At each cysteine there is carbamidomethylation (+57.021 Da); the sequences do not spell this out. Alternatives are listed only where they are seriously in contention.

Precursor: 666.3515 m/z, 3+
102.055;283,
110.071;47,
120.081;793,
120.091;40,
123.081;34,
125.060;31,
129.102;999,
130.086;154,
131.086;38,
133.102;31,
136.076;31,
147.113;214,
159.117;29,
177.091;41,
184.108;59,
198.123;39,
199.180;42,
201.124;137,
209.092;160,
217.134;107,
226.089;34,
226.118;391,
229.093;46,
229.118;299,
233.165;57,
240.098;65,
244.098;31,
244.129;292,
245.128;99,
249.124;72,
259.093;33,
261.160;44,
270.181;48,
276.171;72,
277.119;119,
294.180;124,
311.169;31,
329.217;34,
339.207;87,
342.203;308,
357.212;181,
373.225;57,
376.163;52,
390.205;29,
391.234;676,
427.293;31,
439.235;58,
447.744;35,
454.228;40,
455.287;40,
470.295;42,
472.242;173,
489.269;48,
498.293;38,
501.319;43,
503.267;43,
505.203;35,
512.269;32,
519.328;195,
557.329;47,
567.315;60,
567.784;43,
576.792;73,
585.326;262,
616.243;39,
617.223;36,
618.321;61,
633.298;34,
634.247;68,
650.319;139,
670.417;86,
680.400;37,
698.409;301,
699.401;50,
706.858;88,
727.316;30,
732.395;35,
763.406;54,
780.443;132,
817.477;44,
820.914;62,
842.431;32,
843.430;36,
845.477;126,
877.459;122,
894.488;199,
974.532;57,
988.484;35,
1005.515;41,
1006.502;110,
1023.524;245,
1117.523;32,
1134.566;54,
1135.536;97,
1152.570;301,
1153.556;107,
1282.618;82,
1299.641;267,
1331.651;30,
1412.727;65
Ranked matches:
#1 DKIDLLFEENNFKPFK (0.99)
Precursor error: +1.0 ppm | Bond coverage: 14 of 15 | Source protein: Rotenone-insensitive NADH-ubiquinone oxidoreductase, mitochondrial (NDI1, P32340) | Location: 425-440
Assignments: 102.055 = immonium E, 120.081 = immonium F, 129.102 = y1-H2O, 130.086 = y1-NH3, 147.113 = y1, 201.124 = ID-CO internal, 217.134 = PF-CO internal, 226.118 = b2-H2O, 229.093 = NN internal, 229.118 = ID internal, 233.165 = LF-CO internal, 244.129 = b2, 245.128 = PF internal, 249.124 = FE-CO internal, 259.093 = EE internal, 261.160 = LF internal, 276.171 = y2-H2O, 277.119 = FE internal, 294.180 = y2, 329.217 = a3, 339.207 = b3-H2O, 342.203 = IDL internal, 357.212 = b3, 373.225 = y3-H2O, 376.163 = NNF internal, 390.205 = LFE internal, 391.234 = y3, 439.235 = y7-NH3++, 447.744 = y7++, 454.228 = b4-H2O, 455.287 = IDLL internal, 470.295 = KIDL internal, 472.242 = b4, 489.269 = DLLF internal, 501.319 = y4-H2O, 503.267 = y8-H2O++, 505.203 = ENNF internal, 512.269 = y8++, 519.328 = y4, 557.329 = a5, 567.315 = b5-H2O, 567.784 = y9-H2O++, 576.792 = y9++, 585.326 = b5, 650.319 = y10++, 670.417 = a6, 680.400 = b6-H2O, 698.409 = b6, 706.858 = y11++, 763.406 = y12++, 780.443 = y6, 817.477 = a7, 820.914 = y13++, 843.430 = b14-H2O++, 845.477 = b7, 877.459 = y14++, 894.488 = y7, 974.532 = b8, 1005.515 = y8-H2O, 1006.502 = y8-NH3, 1023.524 = y8, 1134.566 = y9-H2O, 1135.536 = y9-NH3, 1152.570 = y9, 1282.618 = y10-NH3, 1299.641 = y10, 1331.651 = b11, 1412.727 = y11

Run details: Species of origin: Saccharomyces cerevisiae. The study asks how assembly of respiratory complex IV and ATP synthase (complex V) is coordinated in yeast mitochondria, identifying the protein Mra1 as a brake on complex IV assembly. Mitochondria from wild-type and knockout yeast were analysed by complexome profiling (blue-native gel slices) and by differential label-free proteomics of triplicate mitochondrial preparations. Conditions of this sample: material: mitochondria. Digestion of the proteins employed trypsin. Instrument: Orbitrap Exploris 480.